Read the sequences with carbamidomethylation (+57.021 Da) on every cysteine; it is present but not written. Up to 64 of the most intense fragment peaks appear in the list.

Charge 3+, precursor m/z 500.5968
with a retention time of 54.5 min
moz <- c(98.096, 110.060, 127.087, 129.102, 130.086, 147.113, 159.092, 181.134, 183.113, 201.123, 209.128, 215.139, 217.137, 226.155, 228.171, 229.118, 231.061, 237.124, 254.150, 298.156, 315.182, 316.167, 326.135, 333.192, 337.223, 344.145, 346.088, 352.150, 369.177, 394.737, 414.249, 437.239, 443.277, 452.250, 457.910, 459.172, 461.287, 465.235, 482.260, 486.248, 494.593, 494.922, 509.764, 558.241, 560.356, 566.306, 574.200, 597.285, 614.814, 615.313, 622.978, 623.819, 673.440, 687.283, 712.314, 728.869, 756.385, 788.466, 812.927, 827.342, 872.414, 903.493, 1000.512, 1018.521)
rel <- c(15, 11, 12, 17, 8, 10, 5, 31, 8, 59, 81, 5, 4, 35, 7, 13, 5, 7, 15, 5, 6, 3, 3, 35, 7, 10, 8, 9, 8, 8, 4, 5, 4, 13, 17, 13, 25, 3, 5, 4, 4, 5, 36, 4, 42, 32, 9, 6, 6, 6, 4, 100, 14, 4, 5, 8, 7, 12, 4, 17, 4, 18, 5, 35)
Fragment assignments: 127.087 a1, 129.102 y1-18, 130.086 y1-17, 147.113 y1, 159.092 imm W, 201.123 internal DL-28, 226.155 a2, 228.171 internal VK, 229.118 internal DL, 231.061 internal DD, 237.124 b2-17, 254.150 b2, 315.182 y2-18, 316.167 y2-17, 333.192 y2, 337.223 y5^2+, 344.145 internal DLD, 346.088 internal DDD, 352.150 b3-17, 369.177 b3, 394.737 y6^2+, 414.249 internal VKW, 443.277 y3-18, 452.250 y7^2+, 459.172 internal DLDD, 461.287 y3, 465.235 b4-17, 482.260 b4, 494.593 precursor-18^3+, 494.922 precursor-17^3+, 509.764 y8^2+, 560.356 y4, 566.306 y9^2+, 597.285 b5, 614.814 y10-18^2+, 615.313 y10-18^2+ M+1, 623.819 y10^2+, 673.440 y5, 712.314 b6, 788.466 y6, 827.342 b7, 903.493 y7, 1000.512 y8-18, 1018.521 y8
Putative peptide: [Delta:H(2)C(2)]-QVDLDDDIVKWK, 85% / something unlisted, 15%
Modified residues: an acetaldehyde adduct on the N-terminus
Calculated monoisotopic mass: 1498.7668 Da
Precursor error: +1.2 ppm
Explained intensity: 75%
Cleavages seen: 10 of 11
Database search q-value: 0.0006

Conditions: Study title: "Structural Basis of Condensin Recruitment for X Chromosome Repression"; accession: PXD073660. Source species: Caenorhabditis elegans. The digest was prepared with trypsin. Spectrometer: Orbitrap Ascend.